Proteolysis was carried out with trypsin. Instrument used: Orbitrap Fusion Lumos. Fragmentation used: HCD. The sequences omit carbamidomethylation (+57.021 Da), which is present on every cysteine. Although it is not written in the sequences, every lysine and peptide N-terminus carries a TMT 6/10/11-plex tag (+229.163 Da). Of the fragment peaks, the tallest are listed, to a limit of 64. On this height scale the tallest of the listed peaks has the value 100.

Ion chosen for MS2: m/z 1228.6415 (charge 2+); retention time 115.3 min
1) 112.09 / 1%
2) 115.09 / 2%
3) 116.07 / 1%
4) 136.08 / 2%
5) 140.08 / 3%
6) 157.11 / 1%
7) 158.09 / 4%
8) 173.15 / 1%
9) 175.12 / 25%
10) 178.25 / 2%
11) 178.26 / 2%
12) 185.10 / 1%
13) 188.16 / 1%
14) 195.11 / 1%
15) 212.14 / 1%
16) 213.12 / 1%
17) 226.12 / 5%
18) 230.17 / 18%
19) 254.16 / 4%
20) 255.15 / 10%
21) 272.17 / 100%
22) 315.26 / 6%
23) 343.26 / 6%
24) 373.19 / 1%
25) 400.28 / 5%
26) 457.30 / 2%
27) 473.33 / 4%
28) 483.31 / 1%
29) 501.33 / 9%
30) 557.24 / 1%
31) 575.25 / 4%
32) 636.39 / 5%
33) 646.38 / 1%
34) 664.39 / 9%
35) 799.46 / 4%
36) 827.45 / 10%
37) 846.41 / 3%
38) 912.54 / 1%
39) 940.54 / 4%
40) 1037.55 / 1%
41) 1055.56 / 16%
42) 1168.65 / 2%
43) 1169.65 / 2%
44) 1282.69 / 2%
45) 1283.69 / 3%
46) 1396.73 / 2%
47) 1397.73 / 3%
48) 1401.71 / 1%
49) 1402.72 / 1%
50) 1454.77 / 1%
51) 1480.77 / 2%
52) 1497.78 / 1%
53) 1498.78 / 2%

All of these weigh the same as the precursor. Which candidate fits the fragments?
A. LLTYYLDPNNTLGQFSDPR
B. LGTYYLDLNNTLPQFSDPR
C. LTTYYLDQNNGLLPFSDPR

B, i.e. LGTYYLDLNNTLPQFSDPR. Matched ions (b and y): 3 for A, 15 for B and 3 for C.

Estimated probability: 99%
Interpreted peaks: imm R-NH3 = 112.09, imm Y = 136.08, y1-H2O = 157.11, y1-NH3 = 158.09, y1 = 175.12, internal PQ = 226.12, tag ion = 230.17, y2-H2O = 254.16, y2-NH3 = 255.15, y2 = 272.17, a1 = 315.26, b1 = 343.26, internal PQF = 373.19, b2 = 400.28, a3 = 473.33, b3-H2O = 483.31, b3 = 501.33, internal PQFSD = 575.25, a4 = 636.39, b4-H2O = 646.38, b4 = 664.39, a5 = 799.46, b5 = 827.45, y7 = 846.41, a6 = 912.54, b6 = 940.54, b7-H2O = 1037.55, b7 = 1055.56, b8 = 1168.65, b8 iso1 = 1169.65, b9 = 1282.69, b9 iso1 = 1283.69, b10 = 1396.73, b10 iso1 = 1397.73, y12 = 1401.71, y12 iso1 = 1402.72, b11 = 1497.78, b11 iso1 = 1498.78